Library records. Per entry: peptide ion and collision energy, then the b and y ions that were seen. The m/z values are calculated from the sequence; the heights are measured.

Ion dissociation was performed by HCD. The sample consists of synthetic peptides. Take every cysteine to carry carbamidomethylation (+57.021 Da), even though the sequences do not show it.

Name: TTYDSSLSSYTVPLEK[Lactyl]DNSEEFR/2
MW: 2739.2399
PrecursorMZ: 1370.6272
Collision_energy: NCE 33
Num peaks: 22
175.119 5 y1
203.103 4 b2
322.187 9 y2
366.166 2 b3
451.230 4 y3
481.193 4 b4
568.225 2 b5
580.273 2 y4
655.257 1 b6
667.305 2 y5
768.341 2 b7
781.348 14 y6
855.373 2 b8
896.374 5 y7
1096.491 10 y8
1225.533 6 y9
1435.670 100 y11
1534.738 11 y12
1635.786 13 y13
1798.849 5 y14
1885.881 6 y15
1972.913 6 y16

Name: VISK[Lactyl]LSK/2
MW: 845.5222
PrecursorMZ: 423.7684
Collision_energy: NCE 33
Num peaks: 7
147.113 13 y1
213.160 14 b2
234.145 24 y2
347.229 28 y3
547.345 10 y4
634.377 100 y5
747.461 26 y6

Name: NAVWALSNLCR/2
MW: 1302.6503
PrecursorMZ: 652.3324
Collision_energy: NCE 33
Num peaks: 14
175.119 11 y1
186.087 44 b2
285.156 49 b3
335.150 6 y2
448.234 4 y3
471.235 6 b4
542.272 5 b5
562.277 7 y4
595.311 2 y10^2
649.309 30 y5
762.393 31 y6
833.430 56 y7
1019.509 100 y8
1118.578 13 y9

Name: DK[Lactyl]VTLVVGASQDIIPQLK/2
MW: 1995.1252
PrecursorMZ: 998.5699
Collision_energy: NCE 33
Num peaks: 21
147.113 8 y1
260.197 11 y2
316.150 36 b2
388.255 3 y3
415.219 18 b3
485.308 100 y4
516.266 10 b4
598.392 9 y5
629.350 8 b5
711.476 3 y6
728.419 10 b6
756.419 6 b14^2
827.487 2 b7
955.546 12 b9
1041.594 6 y9
1042.578 3 b10
1112.631 7 y10
1169.652 17 y11
1170.636 14 b11
1268.721 19 y12
1581.921 3 y15